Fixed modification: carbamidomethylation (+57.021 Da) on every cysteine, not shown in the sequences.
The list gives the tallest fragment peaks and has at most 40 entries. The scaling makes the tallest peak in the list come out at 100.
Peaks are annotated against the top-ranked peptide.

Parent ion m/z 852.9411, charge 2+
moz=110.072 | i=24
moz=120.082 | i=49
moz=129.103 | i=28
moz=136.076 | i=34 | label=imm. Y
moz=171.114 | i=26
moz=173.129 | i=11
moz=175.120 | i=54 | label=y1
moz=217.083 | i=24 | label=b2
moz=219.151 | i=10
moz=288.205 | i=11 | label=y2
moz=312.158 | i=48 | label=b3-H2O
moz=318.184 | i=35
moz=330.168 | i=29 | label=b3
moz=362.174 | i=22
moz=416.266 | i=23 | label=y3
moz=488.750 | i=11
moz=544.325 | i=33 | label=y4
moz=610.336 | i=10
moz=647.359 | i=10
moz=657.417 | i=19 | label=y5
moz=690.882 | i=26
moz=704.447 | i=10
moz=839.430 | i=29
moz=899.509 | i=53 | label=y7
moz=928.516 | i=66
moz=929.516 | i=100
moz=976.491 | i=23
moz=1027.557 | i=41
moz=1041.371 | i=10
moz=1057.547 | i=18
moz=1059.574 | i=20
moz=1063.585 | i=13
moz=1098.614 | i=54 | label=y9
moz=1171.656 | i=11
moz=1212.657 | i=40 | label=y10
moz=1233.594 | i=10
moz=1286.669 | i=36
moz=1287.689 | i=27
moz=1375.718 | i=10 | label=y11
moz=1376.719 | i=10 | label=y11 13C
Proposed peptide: DTIYNAQNQLQQLR
Confidence: 99%
Modifications: none; Monoisotopic mass: 1703.8591 Da; Mass error: +5.0 ppm; Matched intensity: 40%; Backbone bonds with an ion: 10 of 13; Protein match: Pleckstrin homology domain-containing family G member 5 (PLEKHG5, O94827); Position in protein: 677-690; Order not shown by the fragments: D1-T2, A6-Q7, N8-Q9

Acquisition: Sample: Homo sapiens. Fragmentation: HCD.